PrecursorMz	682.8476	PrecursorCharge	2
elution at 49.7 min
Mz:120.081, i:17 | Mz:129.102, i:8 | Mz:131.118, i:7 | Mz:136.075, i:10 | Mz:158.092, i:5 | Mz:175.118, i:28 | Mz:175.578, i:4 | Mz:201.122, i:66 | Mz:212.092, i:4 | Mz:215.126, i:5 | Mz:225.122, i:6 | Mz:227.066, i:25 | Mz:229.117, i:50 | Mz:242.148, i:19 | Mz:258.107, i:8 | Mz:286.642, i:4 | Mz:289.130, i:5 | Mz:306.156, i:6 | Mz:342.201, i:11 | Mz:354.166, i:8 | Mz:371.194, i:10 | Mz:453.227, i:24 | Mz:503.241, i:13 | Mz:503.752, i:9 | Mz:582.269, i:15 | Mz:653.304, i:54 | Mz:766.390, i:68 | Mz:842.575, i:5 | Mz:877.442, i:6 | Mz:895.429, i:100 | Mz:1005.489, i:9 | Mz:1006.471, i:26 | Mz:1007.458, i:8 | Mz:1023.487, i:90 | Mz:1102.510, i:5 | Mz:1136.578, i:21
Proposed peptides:
1. DLLQELAEFMR, probability 99%
Modified residues: none; Elemental formula: C60H97N15O19S; Calculated mass: 1363.6806 Da; Cleavages seen: 9 of 10; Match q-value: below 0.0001; Observed mass: 1363.681 Da; Order not shown by the fragments: D1-L2
Peak assignments: 175.118 [y1 +R] | 306.156 [y2 +M] | 453.227 [y3 +F] | 582.269 [y4 +E] | 653.304 [y5 +A] | 766.390 [y6 +L] | 895.429 [y7 +E] | 1023.487 [y8 +Q] | 1136.578 [y9 +L] | 229.117 [b2 +DL] | 342.201 [b3 +L] | 158.092 [y1-NH3] | 289.130 [y2-NH3] | 1006.471 [y8-NH3] | 503.241 [y8-H2O++] | 201.122 [a2] | 242.148 [int. LQ] | 258.107 [int. QE] | 371.194 [int. LQE] | 120.081 [immonium F]

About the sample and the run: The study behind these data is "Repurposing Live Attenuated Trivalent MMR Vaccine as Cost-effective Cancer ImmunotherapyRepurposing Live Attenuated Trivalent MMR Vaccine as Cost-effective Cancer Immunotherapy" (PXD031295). Material from Mus musculus was analysed. The sample: strain: Hepa 1-6 syngeneic tumor; material: tumor tissue, formalin-fixed paraffin-embedded. Cleaved with trypsin. Acquisition was done on Orbitrap Exploris 480.